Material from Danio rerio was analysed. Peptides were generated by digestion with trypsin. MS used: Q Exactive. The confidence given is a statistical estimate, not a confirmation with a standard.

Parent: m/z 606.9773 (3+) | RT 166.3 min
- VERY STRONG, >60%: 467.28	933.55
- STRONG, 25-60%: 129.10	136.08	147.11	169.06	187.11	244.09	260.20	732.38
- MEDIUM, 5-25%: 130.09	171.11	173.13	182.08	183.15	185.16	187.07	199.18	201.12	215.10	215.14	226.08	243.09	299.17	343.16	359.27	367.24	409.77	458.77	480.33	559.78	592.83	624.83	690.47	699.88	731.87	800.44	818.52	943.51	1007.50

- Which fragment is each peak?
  {"y1-18": 129.10, "y1-17": 130.09, "y1": 147.11, "b2-18": 169.06, "b2": 187.07, "b3-18": 226.08, "b3": 244.09, "y2": 260.20, "int(GGLD)": 343.16, "y3": 359.27, "y9-17(2+)": 559.78, "y10-64(2+)": 592.83, "y10(2+)": 624.83, "y12-64(2+)": 699.88, "y12(2+)": 731.87, "y6": 732.38, "y8-64": 943.51, "y8": 1007.50}

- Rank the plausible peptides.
  [Acetyl]-SGGLDVLQM[Oxidation]KEEDVLK
ID confidence: confident, 99%

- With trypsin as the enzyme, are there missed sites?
  missed=1; after K10.

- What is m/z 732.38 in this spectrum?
  Peak m/z 732.38 -> y6: the last 6 residues (EEDVLK), charge 1+.

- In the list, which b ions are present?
  b2 and b3.

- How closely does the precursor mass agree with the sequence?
  A theoretical m/z of 606.9766 puts the error at +1.1 ppm.